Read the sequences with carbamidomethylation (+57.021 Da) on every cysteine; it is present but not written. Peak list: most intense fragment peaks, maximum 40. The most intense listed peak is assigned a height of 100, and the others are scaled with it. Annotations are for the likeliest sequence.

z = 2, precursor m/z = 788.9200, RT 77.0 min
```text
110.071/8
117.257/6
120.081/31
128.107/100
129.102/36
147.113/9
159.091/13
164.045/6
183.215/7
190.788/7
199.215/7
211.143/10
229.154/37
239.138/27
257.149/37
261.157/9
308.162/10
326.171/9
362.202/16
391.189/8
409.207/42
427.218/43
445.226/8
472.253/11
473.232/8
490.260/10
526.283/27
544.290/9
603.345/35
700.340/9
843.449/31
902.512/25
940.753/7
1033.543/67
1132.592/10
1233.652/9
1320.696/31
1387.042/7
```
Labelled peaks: 128.107 -> a1, 129.102 -> y1-H2O, 147.113 -> y1, 159.091 -> immonium W, 229.154 -> a2, 239.138 -> b2-H2O, 257.149 -> b2, 261.157 -> y2, 326.171 -> b3-H2O, 362.202 -> y3, 427.218 -> b4-H2O, 445.226 -> b4, 472.253 -> y4-H2O, 473.232 -> y4-NH3, 490.260 -> y4, 526.283 -> b5-H2O, 544.290 -> b5, 603.345 -> y5, 902.512 -> y7, 1033.543 -> y8, 1233.652 -> y10, 1320.696 -> y11
Top candidate: (+42.01)-LTSTVMLWLQTNK
P(correct): 90%
Modified residues: acetylation on the N-terminus; Calculated mass: 1575.8331 Da; Precursor error: -4.8 ppm; Species: Homo sapiens; Neutral mass: 1575.825 Da

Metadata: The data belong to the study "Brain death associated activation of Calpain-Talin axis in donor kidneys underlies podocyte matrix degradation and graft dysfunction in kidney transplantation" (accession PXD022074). The material is from Homo sapiens. Sample conditions: run type: fraction series; material: kidney cortex biopsy, pooled; fraction: gel slice 17. Enzyme used for proteolysis: trypsin. The experiment used Q Exactive HF as its mass spectrometer.